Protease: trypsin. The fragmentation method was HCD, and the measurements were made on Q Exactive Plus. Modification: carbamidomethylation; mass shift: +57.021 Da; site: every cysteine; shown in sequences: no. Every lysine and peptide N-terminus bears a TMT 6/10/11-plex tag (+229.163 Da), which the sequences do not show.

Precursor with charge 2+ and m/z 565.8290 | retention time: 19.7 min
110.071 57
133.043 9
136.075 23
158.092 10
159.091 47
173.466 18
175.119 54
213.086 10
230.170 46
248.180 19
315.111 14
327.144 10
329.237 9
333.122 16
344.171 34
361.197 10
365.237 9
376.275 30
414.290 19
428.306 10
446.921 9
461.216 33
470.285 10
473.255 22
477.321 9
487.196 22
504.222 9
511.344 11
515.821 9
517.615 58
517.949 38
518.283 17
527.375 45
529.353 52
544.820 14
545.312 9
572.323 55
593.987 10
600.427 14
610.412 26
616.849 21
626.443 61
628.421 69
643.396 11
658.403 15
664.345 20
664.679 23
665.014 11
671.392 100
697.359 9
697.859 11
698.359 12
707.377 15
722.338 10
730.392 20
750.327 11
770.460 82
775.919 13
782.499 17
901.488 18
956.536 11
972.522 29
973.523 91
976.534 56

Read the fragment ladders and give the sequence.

The precursor ion (m/z 565.8290, charge 2+) has a neutral mass of 1129.643 Da.

The y ladder begins at 19.018 (water plus a proton) and is read from the C-terminus:
y1 175.119: +156.101 = R
y2 361.197: +186.078 = W
y ion 658.403: +297.206 = unidentified residues
Delta mass, final y ion to intact peptide (MH+): 472.25 = a gap (could be D + Q, or E + N, or G + W, after taking off the terminal +229.16, in either order)

Series: b; read from: N-terminus; start: a proton (1.007):
b ion 473.255: +472.248 = a gap (could be D + Q, or E + N, or G + W, after taking off the terminal +229.16, in either order)
b ion 572.323: +99.068 = V
b ion 671.392: +99.069 = V
b ion 770.460: +99.068 = V
b ion 956.536: +186.076 = W
Interval from the last b ion to the full peptide (MH+ less H2O): 156.10 = R

Sequence with mass gaps: [472.248 Da]VVVWR.

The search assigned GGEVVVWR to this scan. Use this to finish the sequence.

[+229.1629]-GGE weighs 472.248, for the gap of 472.248.
Its calculated mass is 1129.645 Da, and the precursor gives 1129.643.

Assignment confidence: firm, 99%
Interpreted peaks: [(158.09, "y1-NH3"), (159.09, "imm. W"), (175.12, "y1"), (230.17, "whole tag"), (344.17, "y2-NH3"), (361.20, "y2"), (473.26, "b3"), (572.32, "b4"), (643.40, "a5"), (658.40, "y5"), (671.39, "b5"), (770.46, "b6"), (956.54, "b7")]